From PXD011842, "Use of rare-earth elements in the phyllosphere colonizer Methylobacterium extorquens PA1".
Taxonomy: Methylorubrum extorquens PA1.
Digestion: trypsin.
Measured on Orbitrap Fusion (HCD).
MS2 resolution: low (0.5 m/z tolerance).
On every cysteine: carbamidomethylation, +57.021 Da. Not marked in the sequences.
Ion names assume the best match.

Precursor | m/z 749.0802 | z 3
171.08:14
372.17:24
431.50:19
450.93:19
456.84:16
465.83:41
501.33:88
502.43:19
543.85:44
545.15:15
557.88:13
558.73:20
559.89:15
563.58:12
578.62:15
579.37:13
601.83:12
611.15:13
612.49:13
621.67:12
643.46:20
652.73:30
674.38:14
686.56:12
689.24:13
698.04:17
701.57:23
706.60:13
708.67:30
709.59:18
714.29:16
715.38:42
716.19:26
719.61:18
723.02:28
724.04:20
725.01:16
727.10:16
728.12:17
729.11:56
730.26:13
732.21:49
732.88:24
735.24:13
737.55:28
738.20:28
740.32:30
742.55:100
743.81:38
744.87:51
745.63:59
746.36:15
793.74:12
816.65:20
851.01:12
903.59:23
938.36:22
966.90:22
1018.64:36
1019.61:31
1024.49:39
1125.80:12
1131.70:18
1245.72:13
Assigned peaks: {"501.33": "y5", "701.57": "y7 +SL", "903.59": "y9 +SD", "1018.64": "y10 +D", "1131.70": "y11 +L", "727.10": "y14^2 +HAL", "938.36": "y18^2", "966.90": "y19^2 +G", "1024.49": "y20^2 +D", "465.83": "b9^2", "715.38": "b14^2", "706.60": "b14-H2O^2", "816.65": "y8 or b16^2", "502.43": "y5 isotope"}
Candidate peptides: {"TPDGPLVIHALLDSDSLAAALR": 0.99}
Chemical formula: C99H165N27O32 | Theoretical neutral mass: 2244.2114 Da | Precursor mass error: +3.3 ppm | Backbone bonds with an ion: 11 of 21 | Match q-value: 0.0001 | Stretches of unproven order: T1-P2, P5-I8, A10-L11, S16-L17, A18-R22